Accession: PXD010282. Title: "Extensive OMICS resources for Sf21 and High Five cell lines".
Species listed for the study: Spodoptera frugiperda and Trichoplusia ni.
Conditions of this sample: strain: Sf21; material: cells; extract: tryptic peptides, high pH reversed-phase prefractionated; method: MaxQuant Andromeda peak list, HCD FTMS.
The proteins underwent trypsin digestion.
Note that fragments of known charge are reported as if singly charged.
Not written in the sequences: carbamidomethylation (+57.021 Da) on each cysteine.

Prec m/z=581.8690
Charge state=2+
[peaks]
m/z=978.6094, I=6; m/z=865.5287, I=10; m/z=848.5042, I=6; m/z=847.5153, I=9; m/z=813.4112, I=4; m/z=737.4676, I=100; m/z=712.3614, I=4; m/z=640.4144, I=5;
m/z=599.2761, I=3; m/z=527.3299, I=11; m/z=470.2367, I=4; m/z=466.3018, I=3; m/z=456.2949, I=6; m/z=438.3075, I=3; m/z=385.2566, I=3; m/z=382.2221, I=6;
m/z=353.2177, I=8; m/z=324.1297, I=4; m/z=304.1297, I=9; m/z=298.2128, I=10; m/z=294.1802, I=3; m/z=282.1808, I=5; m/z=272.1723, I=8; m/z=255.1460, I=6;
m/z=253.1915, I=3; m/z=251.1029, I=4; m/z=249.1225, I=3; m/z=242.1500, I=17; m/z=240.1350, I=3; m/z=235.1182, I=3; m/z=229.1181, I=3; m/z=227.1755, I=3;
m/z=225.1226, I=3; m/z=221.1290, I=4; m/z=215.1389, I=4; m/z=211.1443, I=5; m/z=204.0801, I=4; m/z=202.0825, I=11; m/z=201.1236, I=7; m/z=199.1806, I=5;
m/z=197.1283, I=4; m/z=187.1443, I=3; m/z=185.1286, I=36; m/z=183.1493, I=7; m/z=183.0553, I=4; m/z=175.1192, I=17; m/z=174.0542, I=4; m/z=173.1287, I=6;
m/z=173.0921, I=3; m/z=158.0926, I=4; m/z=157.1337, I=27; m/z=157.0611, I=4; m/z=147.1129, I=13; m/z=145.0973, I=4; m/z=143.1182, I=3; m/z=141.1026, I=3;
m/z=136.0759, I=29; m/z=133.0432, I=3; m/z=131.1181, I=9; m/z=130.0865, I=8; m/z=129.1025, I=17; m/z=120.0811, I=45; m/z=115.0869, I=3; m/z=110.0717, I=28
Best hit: ALLQPLAALPR - almost certain, 99%
PTMs: none | Calculated monoisotopic mass: 1161.7234 Da | Backbone bonds with an ion: 9 of 10 | Order taken from the database: A1-L2
Labelled peaks:
| m/z | ion |
|---|---|
| 157.1337 | a(2) |
| 158.0926 | y(1)-NH3 |
| 175.1192 | y(1) |
| 183.1493 | PL-CO internal |
| 185.1286 | b(2) |
| 199.1806 | LL-CO internal |
| 211.1443 | PL internal |
| 227.1755 | LL internal |
| 242.1500 | LQ internal |
| 255.1460 | y(2)-NH3 |
| 272.1723 | y(2) |
| 282.1808 | PLA internal |
| 298.2128 | b(3) |
| 353.2177 | PLAA internal |
| 385.2566 | y(3) |
| 456.2949 | y(4) |
| 466.3018 | PLAAL internal |
| 527.3299 | y(5) |
| 640.4144 | y(6) |
| 737.4676 | y(7) |
| 848.5042 | y(8)-NH3 |
| 865.5287 | y(8) |
| 978.6094 | y(9) |